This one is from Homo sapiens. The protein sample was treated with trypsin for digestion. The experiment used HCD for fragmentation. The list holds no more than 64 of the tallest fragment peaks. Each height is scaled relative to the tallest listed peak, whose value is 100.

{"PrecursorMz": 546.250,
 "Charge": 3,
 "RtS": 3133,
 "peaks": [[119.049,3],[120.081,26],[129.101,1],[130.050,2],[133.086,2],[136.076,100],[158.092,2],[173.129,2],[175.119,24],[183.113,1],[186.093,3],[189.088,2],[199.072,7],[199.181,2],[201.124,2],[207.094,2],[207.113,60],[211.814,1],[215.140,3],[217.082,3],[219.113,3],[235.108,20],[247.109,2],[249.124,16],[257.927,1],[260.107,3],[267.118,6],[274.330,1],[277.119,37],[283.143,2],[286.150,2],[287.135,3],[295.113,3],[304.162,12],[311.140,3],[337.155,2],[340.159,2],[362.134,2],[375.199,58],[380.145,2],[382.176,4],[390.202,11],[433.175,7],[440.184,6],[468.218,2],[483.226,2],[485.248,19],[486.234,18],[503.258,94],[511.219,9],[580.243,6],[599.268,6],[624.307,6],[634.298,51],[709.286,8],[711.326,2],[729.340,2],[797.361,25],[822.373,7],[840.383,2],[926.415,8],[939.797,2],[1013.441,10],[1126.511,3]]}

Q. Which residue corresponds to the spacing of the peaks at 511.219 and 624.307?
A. Measured gap 113.088 versus residue mass 113.084: a match to leucine or isoleucine (L/I).

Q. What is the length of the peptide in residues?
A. Length: 13 residues.

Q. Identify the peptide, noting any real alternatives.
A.
- AYFELSEYMQAER - almost certain

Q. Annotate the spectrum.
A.
120.081	imm. F
136.076	imm. Y
158.092	y1-NH3+
173.129	int(LS-CO)
175.119	y1+
183.113	int(LS-H2O)
189.088	int(SE-CO)
199.072	int(SE-H2O)
201.124	int(LS)
207.113	a2+
217.082	int(SE)
235.108	b2+
249.124	int(FE-CO)
260.107	int(MQ)
267.118	int(YM-CO)
277.119	int(FE)
283.143	int(YF-CO)
286.150	y2-H2O+
287.135	y2-NH3+
295.113	int(YM)
304.162	y2+
311.140	int(YF)
362.134	int(SEY-H2O)
375.199	y3+
380.145	int(SEY)
382.176	b3+
390.202	int(FEL)
440.184	int(YFE)
468.218	y11+++
483.226	a4+
485.248	y4-H2O+
486.234	y4-NH3+
503.258	y4+
511.219	b4+
624.307	b5+
634.298	y5+
797.361	y6+
822.373	b7-H2O+
840.383	b7+
1013.441	y8+
1126.511	y9+